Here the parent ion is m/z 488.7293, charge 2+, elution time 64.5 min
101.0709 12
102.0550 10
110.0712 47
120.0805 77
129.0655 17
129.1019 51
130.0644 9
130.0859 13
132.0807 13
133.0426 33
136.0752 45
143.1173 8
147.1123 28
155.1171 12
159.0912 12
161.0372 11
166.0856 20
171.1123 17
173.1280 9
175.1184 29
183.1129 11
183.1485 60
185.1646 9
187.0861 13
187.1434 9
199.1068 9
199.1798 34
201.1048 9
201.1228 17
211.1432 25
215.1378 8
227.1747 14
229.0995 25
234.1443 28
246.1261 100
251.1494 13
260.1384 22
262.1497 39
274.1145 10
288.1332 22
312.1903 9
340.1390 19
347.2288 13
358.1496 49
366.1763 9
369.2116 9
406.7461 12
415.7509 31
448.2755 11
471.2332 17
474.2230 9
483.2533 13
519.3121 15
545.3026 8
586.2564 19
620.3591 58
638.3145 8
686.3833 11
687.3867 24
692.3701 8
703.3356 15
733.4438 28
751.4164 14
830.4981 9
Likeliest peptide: C[+57.0215]LGYHLDV - 35%
Identified fragments: imm. H (110.0712) | a1 (133.0426) | imm. Y (136.0752) | a2 (246.1261) | y4 (483.2533) | y6 (703.3356)

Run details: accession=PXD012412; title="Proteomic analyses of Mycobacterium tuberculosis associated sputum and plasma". Species in the dataset: Mycobacterium tuberculosis and Homo sapiens. Sample conditions: extract: FASP tryptic digest. Proteolysis was carried out with trypsin. Recorded with HCD fragmentation (instrument: Q Exactive).